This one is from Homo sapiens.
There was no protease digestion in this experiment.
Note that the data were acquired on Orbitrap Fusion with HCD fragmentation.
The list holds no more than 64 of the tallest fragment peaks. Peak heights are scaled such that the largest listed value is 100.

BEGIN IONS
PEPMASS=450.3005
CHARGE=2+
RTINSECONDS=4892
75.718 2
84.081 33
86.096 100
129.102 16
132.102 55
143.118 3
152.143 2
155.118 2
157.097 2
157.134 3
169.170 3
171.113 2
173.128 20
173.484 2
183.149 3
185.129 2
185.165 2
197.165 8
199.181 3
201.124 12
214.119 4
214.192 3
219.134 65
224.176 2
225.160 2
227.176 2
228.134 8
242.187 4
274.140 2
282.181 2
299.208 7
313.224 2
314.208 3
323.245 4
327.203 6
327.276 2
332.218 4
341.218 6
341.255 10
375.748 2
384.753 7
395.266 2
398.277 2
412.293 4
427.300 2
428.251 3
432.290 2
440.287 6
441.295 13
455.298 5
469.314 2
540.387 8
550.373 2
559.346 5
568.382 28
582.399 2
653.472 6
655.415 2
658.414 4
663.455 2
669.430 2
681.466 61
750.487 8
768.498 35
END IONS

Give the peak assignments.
[(132.102, "y1"), (219.134, "y2"), (332.218, "y3"), (559.346, "y6"), (658.414, "y7"), (242.187, "b2"), (341.255, "b3"), (398.277, "b4"), (455.298, "b5"), (568.382, "b6"), (681.466, "b7"), (768.498, "b8"), (384.753, "b8++"), (201.124, "y2-H2O"), (314.208, "y3-H2O"), (224.176, "b2-H2O"), (225.160, "b2-NH3"), (323.245, "b3-H2O"), (550.373, "b6-H2O"), (663.455, "b7-H2O"), (750.487, "b8-H2O"), (375.748, "b8-H2O++"), (214.192, "a2"), (427.300, "a5"), (540.387, "a6"), (653.472, "a7"), (441.295, "p-H2O++"), (129.102, "int(VG-CO)"), (143.118, "int(GL-CO)"), (157.097, "int(VG)"), (171.113, "int(GL)"), (199.181, "int(LL-CO)"), (214.119, "int(VGG)"), (227.176, "int(LL)"), (228.134, "int(GGL)"), (327.203, "int(LVGG)"), (341.218, "int(GGLL)"), (84.081, "imm. K-NH3"), (86.096, "imm. L/I")]

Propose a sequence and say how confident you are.
KLVGGLLSL, 98%

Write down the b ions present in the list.
b2, b3, b4, b5, b6, b7 and b8.